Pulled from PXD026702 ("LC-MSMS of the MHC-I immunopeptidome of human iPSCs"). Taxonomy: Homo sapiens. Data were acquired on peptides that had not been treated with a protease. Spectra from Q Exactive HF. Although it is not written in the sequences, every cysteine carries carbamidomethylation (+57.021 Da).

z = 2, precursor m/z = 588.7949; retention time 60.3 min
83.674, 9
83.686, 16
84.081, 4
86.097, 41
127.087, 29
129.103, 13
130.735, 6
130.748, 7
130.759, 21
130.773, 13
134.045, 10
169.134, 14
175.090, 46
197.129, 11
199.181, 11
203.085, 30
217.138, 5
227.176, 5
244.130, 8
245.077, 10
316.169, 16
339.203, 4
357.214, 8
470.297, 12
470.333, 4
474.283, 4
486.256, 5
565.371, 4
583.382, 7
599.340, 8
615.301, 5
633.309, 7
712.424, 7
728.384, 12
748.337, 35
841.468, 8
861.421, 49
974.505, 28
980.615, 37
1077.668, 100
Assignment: AMIIDKLEED (almost certain, 99%)
Modified residues: none
Explained intensity: 49%
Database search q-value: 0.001
Peak annotations:
861.421 → y7
175.090 → a2
86.097 → immonium L/I
748.337 → y6
203.085 → b2
974.505 → y8
316.169 → b3
470.297 → internal IIDK
199.181 → internal II-CO
134.045 → y1
245.077 → y2-H2O
357.214 → internal IDK
244.130 → internal DK
633.309 → y5
615.301 → y5-H2O
227.176 → internal II
486.256 → internal DKLE
84.081 → immonium K-NH3